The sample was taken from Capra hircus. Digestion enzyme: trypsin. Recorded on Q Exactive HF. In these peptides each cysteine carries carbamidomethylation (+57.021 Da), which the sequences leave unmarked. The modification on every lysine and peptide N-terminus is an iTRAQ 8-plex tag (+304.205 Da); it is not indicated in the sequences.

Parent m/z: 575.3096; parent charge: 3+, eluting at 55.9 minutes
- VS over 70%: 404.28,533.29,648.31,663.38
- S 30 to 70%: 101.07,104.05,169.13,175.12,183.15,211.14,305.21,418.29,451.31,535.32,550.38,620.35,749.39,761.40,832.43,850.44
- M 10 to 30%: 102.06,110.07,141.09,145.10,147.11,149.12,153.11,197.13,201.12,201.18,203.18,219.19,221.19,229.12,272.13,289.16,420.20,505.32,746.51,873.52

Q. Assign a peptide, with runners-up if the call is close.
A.
1. LSDETLLDIMNR [99%]

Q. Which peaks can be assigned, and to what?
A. 102.06 (imm(E)), 104.05 (imm(M)), 175.12 (y1+), 201.12 (internal LD-CO), 229.12 (internal LD), 272.13 (y2-NH3+), 289.16 (y2+), 418.29 (b1+), 420.20 (y3+), 505.32 (b2+), 533.29 (y4+), 620.35 (b3+), 648.31 (y5+), 749.39 (b4+), 761.40 (y6+), 832.43 (b5-H2O+), 850.44 (b5+)